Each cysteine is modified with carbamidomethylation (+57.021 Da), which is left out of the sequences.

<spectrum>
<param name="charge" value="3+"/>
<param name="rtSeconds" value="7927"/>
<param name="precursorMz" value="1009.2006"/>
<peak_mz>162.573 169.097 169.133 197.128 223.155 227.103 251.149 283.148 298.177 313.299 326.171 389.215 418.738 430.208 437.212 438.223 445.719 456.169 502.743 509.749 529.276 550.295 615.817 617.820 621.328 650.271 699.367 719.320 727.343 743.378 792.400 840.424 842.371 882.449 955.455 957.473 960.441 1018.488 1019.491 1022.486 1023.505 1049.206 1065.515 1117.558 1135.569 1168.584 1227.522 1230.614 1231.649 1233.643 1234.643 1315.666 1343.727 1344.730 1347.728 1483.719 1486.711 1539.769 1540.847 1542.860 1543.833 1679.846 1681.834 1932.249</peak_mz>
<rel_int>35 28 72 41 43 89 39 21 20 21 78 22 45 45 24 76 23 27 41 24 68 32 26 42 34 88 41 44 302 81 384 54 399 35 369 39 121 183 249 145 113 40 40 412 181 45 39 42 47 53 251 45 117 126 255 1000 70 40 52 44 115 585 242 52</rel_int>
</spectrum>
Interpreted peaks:
389.22  y4
727.34  y8
251.15  b2 +HI
437.21  b4 +AD
550.30  b5 +L
621.33  b6 +A
792.40  b8 +GN
1022.49  b10 +TE
1135.57  b11 +L
1234.64  b12 +V
617.82  b12^2
1347.73  b13 +L
1543.83  b15 +PV
438.22  b9-H2O^2
502.74  b10-H2O^2
1117.56  b11-H2O
223.16  a2
430.21  int. PAFN
529.28  int. PAFNV
Suggested sequence: HIADLAGNTELVLPVPAFNVINGGSHAGNK - 90%
Calculated monoisotopic mass: 3024.5781 Da | Precursor error: +0.6 ppm | Precursor neutral mass: 3024.580 Da | Order taken from the database: H1-I2, A3-D4, G7-N8, T9-E10, P14-V15, P16-N22, G23-H26, A27-K30

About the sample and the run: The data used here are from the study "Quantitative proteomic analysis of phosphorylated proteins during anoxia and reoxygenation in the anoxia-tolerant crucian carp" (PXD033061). The sample originates from Carassius carassius. Brain tissue lysed, acetone-precipitated, reduced, alkylated and trypsin-digested; phosphopeptides enriched on TiO2; nano-LC C18 50 cm, 180 min gradient; Q Exactive data-dependent top-10 HCD, label-free quantitation. Protease for the digest: trypsin. Acquisition instrument: Q Exactive.